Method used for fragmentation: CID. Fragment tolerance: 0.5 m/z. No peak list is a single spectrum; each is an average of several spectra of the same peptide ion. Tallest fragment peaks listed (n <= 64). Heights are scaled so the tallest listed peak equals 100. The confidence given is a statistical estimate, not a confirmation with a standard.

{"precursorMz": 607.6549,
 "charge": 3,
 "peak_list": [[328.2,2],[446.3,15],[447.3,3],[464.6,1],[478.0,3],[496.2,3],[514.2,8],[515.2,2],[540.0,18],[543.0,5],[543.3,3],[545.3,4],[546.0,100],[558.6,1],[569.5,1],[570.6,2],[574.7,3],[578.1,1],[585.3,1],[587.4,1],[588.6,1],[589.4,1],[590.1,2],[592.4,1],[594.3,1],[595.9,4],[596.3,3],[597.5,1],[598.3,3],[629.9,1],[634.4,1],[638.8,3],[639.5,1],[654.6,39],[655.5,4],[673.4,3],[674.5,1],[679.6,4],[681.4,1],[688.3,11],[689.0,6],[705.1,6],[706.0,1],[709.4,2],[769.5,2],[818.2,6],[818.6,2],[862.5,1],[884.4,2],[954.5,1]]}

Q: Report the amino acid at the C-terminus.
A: R, arginine.

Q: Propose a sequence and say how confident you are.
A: DAPETPAGKPALQVPSSR 0.99

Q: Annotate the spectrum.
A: 446.3 y4; 545.3 y5; 673.4 y6; 478.0 y9^2+; 654.6 y13^2+; 705.1 y14^2+; 818.2 y16^2+; 546.0 y16^3+; 514.2 b5; 638.8 b13^2+; 688.3 b14^2+; 496.2 b5-H2O; 540.0 y16-H2O^3+ or y16-NH3^3+; 447.3 y4 isotope; 515.2 b5 isotope; 674.5 y6 isotope